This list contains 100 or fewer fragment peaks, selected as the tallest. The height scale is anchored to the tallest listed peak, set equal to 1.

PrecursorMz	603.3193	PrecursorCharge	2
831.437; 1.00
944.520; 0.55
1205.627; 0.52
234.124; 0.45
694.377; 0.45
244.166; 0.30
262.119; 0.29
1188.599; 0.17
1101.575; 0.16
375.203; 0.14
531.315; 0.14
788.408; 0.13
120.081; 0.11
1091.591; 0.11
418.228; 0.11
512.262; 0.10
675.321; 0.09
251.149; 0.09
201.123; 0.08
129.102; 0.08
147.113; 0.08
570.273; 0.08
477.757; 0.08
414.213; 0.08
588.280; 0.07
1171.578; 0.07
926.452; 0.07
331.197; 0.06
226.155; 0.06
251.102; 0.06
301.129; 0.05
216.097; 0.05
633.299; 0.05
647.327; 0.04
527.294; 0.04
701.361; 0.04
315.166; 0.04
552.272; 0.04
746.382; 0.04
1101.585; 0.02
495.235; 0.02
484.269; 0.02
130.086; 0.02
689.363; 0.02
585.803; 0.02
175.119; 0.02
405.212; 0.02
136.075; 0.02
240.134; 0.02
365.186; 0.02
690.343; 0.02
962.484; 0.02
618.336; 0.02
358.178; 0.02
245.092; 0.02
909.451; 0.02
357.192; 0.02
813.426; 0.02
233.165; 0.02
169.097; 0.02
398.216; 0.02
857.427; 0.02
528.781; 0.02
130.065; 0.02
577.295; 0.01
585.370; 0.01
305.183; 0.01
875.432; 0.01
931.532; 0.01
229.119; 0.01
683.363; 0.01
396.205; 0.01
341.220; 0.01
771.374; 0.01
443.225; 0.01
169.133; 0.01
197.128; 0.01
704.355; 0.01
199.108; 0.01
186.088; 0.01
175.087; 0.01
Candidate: NFLHYISSPK
P(correct): 99%
Modified residues: none; Molecular formula: C57H84N14O15; Precursor error: -0.0 ppm; Backbone bonds with an ion: 9 of 9; Protein's organism: Trichoplusia ni; Neutral mass: 1204.624 Da; Order not shown by the fragments: none
Matched peaks:
120.081 → imm. F
129.102 → y1-H2O
130.086 → y1-NH3
136.075 → imm. Y
147.113 → y1
201.123 → int. IS
226.155 → y2-H2O
234.124 → a2
244.166 → y2
245.092 → b2-NH3
251.149 → int. LH
262.119 → b2
301.129 → int. HY
331.197 → y3
357.192 → b3-H2O
358.178 → b3-NH3
375.203 → b3
398.216 → int. FLH
414.213 → int. LHY
418.228 → y4
484.269 → a4
495.235 → b4-NH3
512.262 → b4
531.315 → y5
647.327 → a5
675.321 → b5
694.377 → y6
788.408 → b6
813.426 → y7-H2O
831.437 → y7
857.427 → b7-H2O
944.520 → y8
1091.591 → y9
1205.627 → precursor

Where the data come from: The study's record names Spodoptera frugiperda and Trichoplusia ni. The sample: strain: High Five; material: cells; extract: tryptic peptides, high pH reversed-phase prefractionated; method: MaxQuant Andromeda peak list, HCD FTMS. The digesting enzyme was trypsin. The software merged each recognised isotope cluster into one peak at charge 1.